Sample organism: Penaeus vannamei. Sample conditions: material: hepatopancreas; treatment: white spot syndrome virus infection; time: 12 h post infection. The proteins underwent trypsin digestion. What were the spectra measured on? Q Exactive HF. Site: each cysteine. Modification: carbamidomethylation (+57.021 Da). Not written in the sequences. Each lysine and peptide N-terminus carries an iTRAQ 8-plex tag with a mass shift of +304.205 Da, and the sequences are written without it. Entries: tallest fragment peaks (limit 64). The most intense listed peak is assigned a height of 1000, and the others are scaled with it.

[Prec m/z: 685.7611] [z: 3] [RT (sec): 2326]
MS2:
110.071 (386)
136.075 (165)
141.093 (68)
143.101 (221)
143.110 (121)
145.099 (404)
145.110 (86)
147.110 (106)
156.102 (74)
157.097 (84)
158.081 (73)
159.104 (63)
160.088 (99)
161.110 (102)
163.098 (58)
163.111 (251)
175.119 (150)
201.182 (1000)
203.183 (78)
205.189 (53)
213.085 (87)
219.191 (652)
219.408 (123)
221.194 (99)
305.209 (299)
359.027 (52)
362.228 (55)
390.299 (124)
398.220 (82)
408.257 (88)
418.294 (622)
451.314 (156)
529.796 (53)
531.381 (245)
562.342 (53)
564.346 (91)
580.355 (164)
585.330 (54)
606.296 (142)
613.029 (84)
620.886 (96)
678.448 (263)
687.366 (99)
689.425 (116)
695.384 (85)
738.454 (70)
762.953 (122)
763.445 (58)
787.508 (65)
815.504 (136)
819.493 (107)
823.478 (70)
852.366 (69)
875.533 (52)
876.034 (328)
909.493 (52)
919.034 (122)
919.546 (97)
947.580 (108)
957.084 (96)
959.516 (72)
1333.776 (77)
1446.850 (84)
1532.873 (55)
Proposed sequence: IIFHIKDEK, probability 99%
Mods: only the fixed ones
Chemical formula: C75[13C]21H159N22[15N]3O23
Monoisotopic mass: 2054.2656 Da
Mass error: -2.0 ppm
Backbone bonds with an ion: 8 of 8
Organism: Penaeus vannamei
Observed mass: 2054.261 Da
Peptide ends: one end was not made by the enzyme
Residues whose order the peaks leave open: none
What each peak is: 110.071: imm H; 305.209: intact tag; 390.299: a1+; 398.220: IFH internal; 408.257: b4++; 418.294: b1+; 451.314: y1+; 531.381: b2+; 562.342: y2-H2O+; 564.346: y4++; 580.355: y2+; 620.886: y5++; 678.448: b3+; 689.425: y6++; 695.384: y3+; 738.454: b7++; 762.953: y7++; 787.508: a4+; 815.504: b4+; 819.493: y8++